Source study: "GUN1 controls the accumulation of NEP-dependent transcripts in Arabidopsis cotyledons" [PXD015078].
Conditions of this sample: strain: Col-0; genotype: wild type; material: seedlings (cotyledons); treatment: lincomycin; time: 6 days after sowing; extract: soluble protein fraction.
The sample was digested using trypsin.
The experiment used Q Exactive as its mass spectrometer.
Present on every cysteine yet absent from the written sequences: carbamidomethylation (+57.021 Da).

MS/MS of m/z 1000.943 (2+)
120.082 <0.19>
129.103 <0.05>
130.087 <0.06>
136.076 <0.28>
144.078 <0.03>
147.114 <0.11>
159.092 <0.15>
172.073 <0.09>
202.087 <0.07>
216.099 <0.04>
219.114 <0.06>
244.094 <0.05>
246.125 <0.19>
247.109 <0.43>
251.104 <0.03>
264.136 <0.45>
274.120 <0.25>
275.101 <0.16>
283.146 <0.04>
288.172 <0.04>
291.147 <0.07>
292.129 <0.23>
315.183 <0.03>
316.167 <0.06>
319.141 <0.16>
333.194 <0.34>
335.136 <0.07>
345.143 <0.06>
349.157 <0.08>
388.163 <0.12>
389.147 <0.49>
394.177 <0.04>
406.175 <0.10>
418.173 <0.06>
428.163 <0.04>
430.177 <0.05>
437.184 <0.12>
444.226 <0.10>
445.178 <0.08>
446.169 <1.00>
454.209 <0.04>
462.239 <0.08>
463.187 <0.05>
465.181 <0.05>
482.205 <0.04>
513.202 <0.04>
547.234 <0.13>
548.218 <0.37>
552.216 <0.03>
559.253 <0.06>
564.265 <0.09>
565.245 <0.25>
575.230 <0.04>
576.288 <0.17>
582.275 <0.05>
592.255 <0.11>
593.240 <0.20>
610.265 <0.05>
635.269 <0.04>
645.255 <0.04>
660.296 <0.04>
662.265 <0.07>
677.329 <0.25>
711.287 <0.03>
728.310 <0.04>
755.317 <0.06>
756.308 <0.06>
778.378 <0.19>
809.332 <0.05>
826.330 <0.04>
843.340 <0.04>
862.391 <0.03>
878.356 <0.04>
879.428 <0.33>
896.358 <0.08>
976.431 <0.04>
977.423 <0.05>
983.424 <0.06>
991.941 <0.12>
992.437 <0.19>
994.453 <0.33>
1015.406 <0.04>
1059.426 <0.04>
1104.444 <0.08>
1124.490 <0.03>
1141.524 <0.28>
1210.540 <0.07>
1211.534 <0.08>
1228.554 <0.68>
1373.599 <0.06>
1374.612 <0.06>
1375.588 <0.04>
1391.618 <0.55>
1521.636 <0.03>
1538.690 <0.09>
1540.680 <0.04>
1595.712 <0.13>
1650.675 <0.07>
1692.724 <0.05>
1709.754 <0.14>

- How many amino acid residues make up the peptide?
  16 residues long.

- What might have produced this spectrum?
  1. QYNGFYSFDTTTNEWK	99%

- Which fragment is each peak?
  120.082: imm(F); 129.103: y1-18; 130.087: y1-17; 136.076: imm(Y); 144.078: int. NG-28; 147.114: y1; 159.092: imm(W); 172.073: int. NG; 216.099: int. TN; 244.094: int. NE; 251.104: int. YS; 264.136: a2; 274.120: b2-18; 275.101: b2-17; 292.129: b2; 315.183: y2-18; 316.167: y2-17; 319.141: int. NGF; 333.194: y2; 335.136: int. YNG; 345.143: int. TNE; 388.163: b3-18; 389.147: b3-17; 406.175: b3; 430.177: int. NEW; 444.226: y3-18; 446.169: b4-17; 462.239: y3; 482.205: int. YNGF; 513.202: int. YSFD; 559.253: y4-17; 582.275: a5; 592.255: b5-18; 593.240: b5-17; 610.265: b5; 660.296: y5-17; 677.329: y5; 755.317: b6-18; 756.308: b6-17; 778.378: y6; 843.340: b7-17; 862.391: y7-17; 879.428: y7; 977.423: y8-17; 991.941: p-18^2; 992.437: p-17^2; 994.453: y8; 1104.444: b9-18; 1124.490: y9-17; 1141.524: y9; 1210.540: y10-18; 1211.534: y10-17; 1228.554: y10; 1373.599: y11-18; 1374.612: y11-18 iso1; 1391.618: y11; 1521.636: b13-18; 1538.690: y12; 1595.712: y13; 1650.675: b14-18; 1692.724: y14-17; 1709.754: y14

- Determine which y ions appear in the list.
  y1, y2, y3, y5, y6, y7, y8, y9, y10, y11, y12, y13 and y14.

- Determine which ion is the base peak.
  The identity of the m/z 446.169 peak is b4-17: the first 4 residues (QYNG), charge 1+ after loss of ammonia.